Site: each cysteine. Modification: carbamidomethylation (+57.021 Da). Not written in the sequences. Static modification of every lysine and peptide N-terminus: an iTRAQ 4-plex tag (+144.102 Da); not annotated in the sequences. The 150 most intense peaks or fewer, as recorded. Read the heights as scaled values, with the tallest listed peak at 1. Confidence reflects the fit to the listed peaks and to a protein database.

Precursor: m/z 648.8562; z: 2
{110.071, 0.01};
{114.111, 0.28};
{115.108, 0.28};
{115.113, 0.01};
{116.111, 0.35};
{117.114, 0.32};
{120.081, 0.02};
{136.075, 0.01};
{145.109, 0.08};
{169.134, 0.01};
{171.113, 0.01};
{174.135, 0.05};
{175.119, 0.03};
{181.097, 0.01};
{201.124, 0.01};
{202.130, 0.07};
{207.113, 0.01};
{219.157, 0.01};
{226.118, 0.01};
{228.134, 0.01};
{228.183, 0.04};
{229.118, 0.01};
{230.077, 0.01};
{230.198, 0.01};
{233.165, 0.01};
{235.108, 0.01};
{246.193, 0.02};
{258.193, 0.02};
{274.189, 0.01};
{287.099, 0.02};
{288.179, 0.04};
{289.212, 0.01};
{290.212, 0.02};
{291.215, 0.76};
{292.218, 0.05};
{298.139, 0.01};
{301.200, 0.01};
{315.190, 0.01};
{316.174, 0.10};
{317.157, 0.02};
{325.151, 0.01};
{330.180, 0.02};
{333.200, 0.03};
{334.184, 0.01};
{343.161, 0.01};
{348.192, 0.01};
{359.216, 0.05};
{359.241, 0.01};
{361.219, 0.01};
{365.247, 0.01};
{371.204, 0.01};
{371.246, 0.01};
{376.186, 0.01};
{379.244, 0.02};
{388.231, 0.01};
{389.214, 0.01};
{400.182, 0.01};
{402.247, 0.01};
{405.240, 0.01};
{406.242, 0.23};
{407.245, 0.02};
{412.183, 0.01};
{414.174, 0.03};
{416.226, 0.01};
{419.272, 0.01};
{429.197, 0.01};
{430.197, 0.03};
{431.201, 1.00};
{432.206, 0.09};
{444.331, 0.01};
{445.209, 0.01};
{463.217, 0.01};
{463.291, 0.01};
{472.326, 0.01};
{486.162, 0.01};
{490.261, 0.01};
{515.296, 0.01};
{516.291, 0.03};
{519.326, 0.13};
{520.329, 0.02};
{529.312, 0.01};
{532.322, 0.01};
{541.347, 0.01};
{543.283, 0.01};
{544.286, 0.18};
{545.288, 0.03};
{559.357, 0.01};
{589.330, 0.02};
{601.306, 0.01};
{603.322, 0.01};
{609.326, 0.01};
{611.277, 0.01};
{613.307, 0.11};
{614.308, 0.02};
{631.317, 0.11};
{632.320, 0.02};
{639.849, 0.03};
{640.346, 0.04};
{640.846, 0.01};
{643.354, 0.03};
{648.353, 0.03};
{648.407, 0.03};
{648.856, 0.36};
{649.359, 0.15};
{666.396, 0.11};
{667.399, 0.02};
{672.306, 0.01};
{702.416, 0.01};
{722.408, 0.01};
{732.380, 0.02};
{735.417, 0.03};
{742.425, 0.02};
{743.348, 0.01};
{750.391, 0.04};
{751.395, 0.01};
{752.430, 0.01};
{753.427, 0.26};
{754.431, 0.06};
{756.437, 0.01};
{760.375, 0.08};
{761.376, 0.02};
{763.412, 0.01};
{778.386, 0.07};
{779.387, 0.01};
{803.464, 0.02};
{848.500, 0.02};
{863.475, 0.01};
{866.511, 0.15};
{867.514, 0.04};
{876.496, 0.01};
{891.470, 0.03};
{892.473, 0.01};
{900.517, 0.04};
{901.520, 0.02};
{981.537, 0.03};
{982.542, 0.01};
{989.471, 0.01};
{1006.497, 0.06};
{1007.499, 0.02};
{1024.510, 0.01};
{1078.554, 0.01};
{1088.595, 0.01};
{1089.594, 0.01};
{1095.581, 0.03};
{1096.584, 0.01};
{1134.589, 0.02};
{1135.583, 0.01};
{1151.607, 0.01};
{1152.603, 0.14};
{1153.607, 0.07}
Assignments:
* 114.111 = reporter ion
* 115.108 = reporter ion
* 115.113 = reporter ion
* 116.111 = reporter ion
* 117.114 = reporter ion
* 120.081 = immonium F
* 145.109 = whole tag
* 174.135 = a_1
* 201.124 = int. IS
* 202.130 = b_1
* 207.113 = int. SF-28
* 229.118 = int. DI
* 230.077 = int. ND
* 235.108 = int. SF
* 274.189 = y_1-17
* 288.179 = a_2
* 291.215 = y_1
* 292.218 = y_1 M+1
* 316.174 = b_2
* 330.180 = int. ISF-18
* 343.161 = int. NDI
* 348.192 = int. ISF
* 376.186 = int. FID
* 388.231 = y_2-18
* 389.214 = y_2-17
* 406.242 = y_2
* 407.245 = y_2 M+1
* 414.174 = b_3-17
* 430.197 = int. NDIS
* 431.201 = b_3
* 432.206 = b_3 M+1
* 463.217 = int. DISF
* 516.291 = a_4
* 519.326 = y_3
* 520.329 = y_3 M+1
* 544.286 = b_4
* 545.288 = b_4 M+1
* 603.322 = a_5
* 613.307 = b_5-18
* 614.308 = b_5-18 M+1
* 631.317 = b_5
* 632.320 = b_5 M+1
* 639.849 = p-18^2
* 640.346 = p-17^2
* 640.846 = p-17^2 M+1
* 648.856 = p^2
* 649.359 = p^2 M+1
* 666.396 = y_4
* 667.399 = y_4 M+1
* 735.417 = y_5-18
* 750.391 = a_6
* 751.395 = a_6 M+1
* 753.427 = y_5
* 754.431 = y_5 M+1
* 760.375 = b_6-18
* 761.376 = b_6-18 M+1
* 778.386 = b_6
* 779.387 = b_6 M+1
* 848.500 = y_6-18
* 863.475 = a_7
* 866.511 = y_6
* 867.514 = y_6 M+1
* 891.470 = b_7
* 892.473 = b_7 M+1
* 981.537 = y_7
* 982.542 = y_7 M+1
* 989.471 = b_8-17
* 1006.497 = b_8
* 1007.499 = b_8 M+1
* 1078.554 = y_8-17
* 1095.581 = y_8
* 1096.584 = y_8 M+1
Rank 1: GNDISFIDK
Conf.: near certain
Modifications: only the fixed ones | Mass error: +1.0 ppm | Matched intensity: 84% | Protein: Leucine rich repeat containing 37 (Lrrc37, A2A9H6) | Organism: Mus musculus | Precursor neutral mass: 1295.698 Da | Order not shown by the fragments: none

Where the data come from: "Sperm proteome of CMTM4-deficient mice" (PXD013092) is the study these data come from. The sample under study is from Mus musculus. Experimental condition: material: sperm; itraq mix: Cmtm4 knockout and wild type. Cleavage enzyme: trypsin. Acquisition instrument: Q Exactive.